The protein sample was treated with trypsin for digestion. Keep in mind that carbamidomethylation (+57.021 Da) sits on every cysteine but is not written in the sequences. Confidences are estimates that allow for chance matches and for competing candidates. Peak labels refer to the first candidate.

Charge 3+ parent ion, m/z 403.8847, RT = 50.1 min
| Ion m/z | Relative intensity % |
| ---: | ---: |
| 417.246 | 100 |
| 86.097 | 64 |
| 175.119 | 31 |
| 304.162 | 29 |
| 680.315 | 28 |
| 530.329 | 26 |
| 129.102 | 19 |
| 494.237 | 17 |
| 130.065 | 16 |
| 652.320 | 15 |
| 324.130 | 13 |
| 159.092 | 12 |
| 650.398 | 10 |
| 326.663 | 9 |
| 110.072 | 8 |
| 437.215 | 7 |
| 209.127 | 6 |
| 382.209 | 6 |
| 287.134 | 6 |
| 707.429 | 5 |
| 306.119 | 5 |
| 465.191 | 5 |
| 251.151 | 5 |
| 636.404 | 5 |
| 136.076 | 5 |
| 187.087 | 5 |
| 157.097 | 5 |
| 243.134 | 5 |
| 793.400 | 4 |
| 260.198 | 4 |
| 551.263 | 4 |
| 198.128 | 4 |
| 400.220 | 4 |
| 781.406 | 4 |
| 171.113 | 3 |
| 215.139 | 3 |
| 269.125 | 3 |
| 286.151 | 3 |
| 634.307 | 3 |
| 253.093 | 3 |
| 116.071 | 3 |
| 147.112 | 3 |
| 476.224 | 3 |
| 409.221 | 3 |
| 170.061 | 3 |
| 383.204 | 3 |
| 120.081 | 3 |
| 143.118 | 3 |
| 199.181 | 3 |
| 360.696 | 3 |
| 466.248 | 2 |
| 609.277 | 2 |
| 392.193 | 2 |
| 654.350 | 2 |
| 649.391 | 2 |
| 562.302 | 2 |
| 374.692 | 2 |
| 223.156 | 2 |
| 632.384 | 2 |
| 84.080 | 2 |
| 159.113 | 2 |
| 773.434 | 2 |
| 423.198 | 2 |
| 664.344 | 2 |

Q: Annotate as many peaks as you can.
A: 175.119 y(1); 304.162 y(2); 417.246 y(3); 209.127 y(3)^2+; 530.329 y(4); 773.434 y(6); 324.130 b(3); 437.215 b(4); 494.237 b(5); 680.315 b(6); 793.400 b(7); 286.151 y(2)-18; 287.134 y(2)-17; 400.220 y(3)-17; 306.119 b(3)-18; 476.224 b(5)-18; 409.221 a(4); 652.320 a(6); 143.118 int. LG-28; 171.113 int. LG; 215.139 int. LE-28; 223.156 int. HL-28; 243.134 int. LE; 251.151 int. HL; 253.093 int. DH; 423.198 int. DHLG; 86.097 Imm-L/I; 110.072 Imm-H; 159.092 Imm-W

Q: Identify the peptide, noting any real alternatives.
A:
1) ADHLGWLLER: 0.99

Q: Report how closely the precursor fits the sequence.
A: Calculated m/z 403.8840 implies an error of +1.7 ppm.

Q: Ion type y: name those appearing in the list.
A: y1, y2, y3, y4 and y6.